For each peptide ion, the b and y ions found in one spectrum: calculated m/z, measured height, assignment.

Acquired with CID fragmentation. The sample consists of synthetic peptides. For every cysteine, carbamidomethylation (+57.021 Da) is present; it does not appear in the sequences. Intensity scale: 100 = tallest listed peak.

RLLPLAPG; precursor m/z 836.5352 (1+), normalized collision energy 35
244.129 1 y3
270.192 8 b2
383.277 31 b3
454.266 22 y5
480.329 7 b4
567.350 8 y6
593.413 54 b5
664.450 100 b6
680.434 1 y7
761.503 23 b7

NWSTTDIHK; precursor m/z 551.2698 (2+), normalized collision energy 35
256.645 6 y4²⁺
284.172 14 y2
301.130 27 b2
388.162 4 b3
397.256 6 y3
401.209 1 y7²⁺
494.248 8 y8²⁺
512.283 4 y4
613.330 7 y5
705.284 4 b6
714.378 19 y6
801.410 100 y7
818.368 1 b7
955.427 7 b8

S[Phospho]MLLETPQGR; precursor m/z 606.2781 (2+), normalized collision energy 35
175.119 5 y1
232.140 4 y2
299.046 6 b2
344.175 3 y6²⁺
360.199 8 y3
400.717 2 y7²⁺
412.130 85 b3
457.252 64 y4
522.779 4 y9²⁺
525.214 45 b4
558.299 100 y5
654.257 39 b5
687.342 90 y6
755.305 18 b6
800.426 67 y7
852.357 2 b7
913.510 8 y8
980.416 1 b8
1037.437 6 b9

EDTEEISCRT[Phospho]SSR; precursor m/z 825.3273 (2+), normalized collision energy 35
262.151 3 y2
346.124 1 b3
349.183 32 y3
467.184 4 y7²⁺
475.167 27 b4
523.726 5 y8²⁺
530.197 14 y4
560.732 2 b9²⁺
604.210 12 b5
651.239 1 b10²⁺
652.769 4 y10²⁺
686.298 12 y5
694.755 9 b11²⁺
703.292 100 y11²⁺
717.294 13 b6
738.271 3 b12²⁺
760.806 11 y12²⁺
804.326 12 b7
846.329 9 y6
933.361 36 y7
1046.445 11 y8
1120.458 9 b9
1175.487 10 y9
1301.472 10 b10
1475.536 1 b12

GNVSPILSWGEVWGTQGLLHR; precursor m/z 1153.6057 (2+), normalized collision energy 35
358.172 1 b4
425.262 7 y3
538.346 3 y4
568.309 4 b6
595.367 16 y5
681.393 9 b7
723.426 12 y6
768.425 6 b8
769.897 2 y13²⁺
813.413 6 y14²⁺
824.474 13 y7
869.955 13 y15²⁺
881.495 69 y8
926.497 2 y16²⁺
954.504 9 b9
975.023 100 y17²⁺
1011.526 3 b10
1018.539 46 y18²⁺
1066.550 1 b20²⁺
1067.574 84 y9
1125.095 2 y20²⁺
1140.568 5 b11
1166.643 33 y10
1239.637 14 b12
1295.686 12 y11
1352.707 75 y12
1425.716 11 b13
1482.738 4 b14
1538.786 44 y13
1583.785 3 b15
1625.818 72 y14
1711.844 3 b16
1738.902 19 y15
1768.865 1 b17
1851.986 3 y16
1881.949 3 b18
1949.039 14 y17
1995.033 6 b19

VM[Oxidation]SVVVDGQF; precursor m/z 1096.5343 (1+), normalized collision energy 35
334.143 5 b3
351.166 2 y3
433.212 14 b4
466.193 16 y4
532.280 33 b5
565.262 27 y5
631.348 38 b6
664.330 39 y6
746.375 47 b7
763.398 7 y7
803.397 13 b8
850.430 22 y8
931.455 100 b9
997.466 3 y9

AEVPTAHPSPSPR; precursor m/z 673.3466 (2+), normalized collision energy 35
201.087 3 b2
272.172 2 y2
300.155 2 b3
389.204 4 y7²⁺
424.722 2 y8²⁺
456.257 6 y4
475.246 2 y9²⁺
523.773 100 y10²⁺
543.289 4 y5
569.293 5 b6
573.307 74 y11²⁺
637.828 1 y12²⁺
640.341 68 y6
706.352 23 b7
777.400 24 y7
803.405 1 b8
848.437 4 y8
890.437 3 b9
949.485 4 y9
1046.538 27 y10
1145.606 1 y11

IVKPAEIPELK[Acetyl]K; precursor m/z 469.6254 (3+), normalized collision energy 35
213.160 3 b2
319.697 2 b6²⁺
328.703 100 y5²⁺
376.239 36 b7²⁺
385.245 4 y6²⁺
424.766 2 b8²⁺
430.302 2 y3
533.811 1 y9²⁺
559.345 3 y4
597.858 9 y10²⁺
630.882 2 b11²⁺
638.387 18 b6
647.392 3 y11²⁺
656.398 44 y5
751.471 34 b7